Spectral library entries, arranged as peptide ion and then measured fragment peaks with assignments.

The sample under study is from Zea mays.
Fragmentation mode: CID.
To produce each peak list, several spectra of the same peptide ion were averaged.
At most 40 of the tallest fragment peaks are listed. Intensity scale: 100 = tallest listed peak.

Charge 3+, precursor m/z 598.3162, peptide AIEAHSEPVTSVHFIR
```
<1184.620, 27.3> y10
<1055.583, 23.6> y9
<984.388, 35.3>
<968.472, 15.9>
<967.483, 15.1>
<952.446, 16.0>
<934.444, 28.6> b9
<887.326, 15.2>
<866.469, 14.1>
<859.466, 95.3> y7
<853.349, 13.0>
<835.381, 24.5> b8
<805.395, 26.7> y14++ iso1
<804.892, 24.5> y14++
<759.426, 26.4> y6 iso1
<758.413, 61.6> y6
<738.329, 47.7> b7
<722.307, 23.4>
<720.321, 16.9> b7-H2O
<704.856, 27.5> y12++
<704.323, 16.5>
<671.389, 47.4> y5
<651.262, 30.4>
<636.334, 15.0> y11++
<582.296, 14.1>
<572.322, 100.0> y4
<537.268, 15.1>
<528.290, 18.3> y9++
<522.261, 25.3> b5
<494.262, 14.8> a5
<493.212, 16.6>
<492.697, 32.9>
<470.237, 23.2>
<459.221, 16.6>
<435.264, 36.0> y3
<418.198, 15.8> b8++
<413.181, 13.5>
<354.138, 14.0> int(HSE)
<306.109, 14.5>
<277.158, 12.7>
```
Certainty: firm

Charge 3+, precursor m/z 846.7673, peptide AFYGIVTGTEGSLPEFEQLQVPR
```
<1296.634, 5.6> b13
<1278.617, 25.6> b13-H2O
<1242.640, 31.4> y10
<1185.548, 7.9>
<1184.536, 4.3>
<1166.546, 10.2>
<1145.575, 7.8> y9
<1096.511, 11.5> b11
<1079.534, 11.3>
<1040.494, 3.7> b10 iso1
<1039.484, 2.9> b10
<1020.482, 8.6>
<1016.536, 17.6> y8
<995.498, 7.9>
<944.453, 6.5> y17++
<897.453, 6.1>
<869.475, 14.3> y7
<848.425, 9.2>
<752.392, 17.5> b7
<740.431, 19.6> y6
<734.383, 8.2> b7-H2O
<651.343, 34.5> b6
<628.279, 9.3>
<621.817, 100.0> y10++
<613.367, 8.7> y5 iso1
<612.373, 22.0> y5
<606.310, 6.0>
<592.774, 7.0>
<552.276, 20.5> b5
<538.252, 4.9>
<527.237, 11.5>
<503.208, 18.6> int(PEFE)
<499.291, 51.2> y4
<439.187, 12.9> b4
<272.161, 15.0> y2
```
Certainty: firm

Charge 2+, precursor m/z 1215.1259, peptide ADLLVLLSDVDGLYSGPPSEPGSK
```
<1390.630, 14.1> y14
<1324.721, 15.7> b13
<1275.603, 16.5> y13
<1217.596, 20.5>
<1211.637, 11.2> b12
<1206.107, 13.1> parent-H2O++
<1154.615, 11.4> b11
<1105.502, 47.6> y11
<1039.589, 31.5> b10
<942.440, 69.6> y10
<940.521, 24.0> b9
<922.511, 12.2> b9-H2O
<855.409, 75.0> y9
<825.498, 24.1> b8
<798.388, 84.9> y8
<738.465, 71.1> b7
<712.414, 13.6>
<710.470, 8.9> a7
<701.336, 15.6> y7
<625.382, 70.7> b6
<597.387, 9.8> a6
<517.253, 19.4> y5
<512.299, 50.0> b5
<413.232, 24.3> b4
<388.212, 100.0> y4
```
Certainty: firm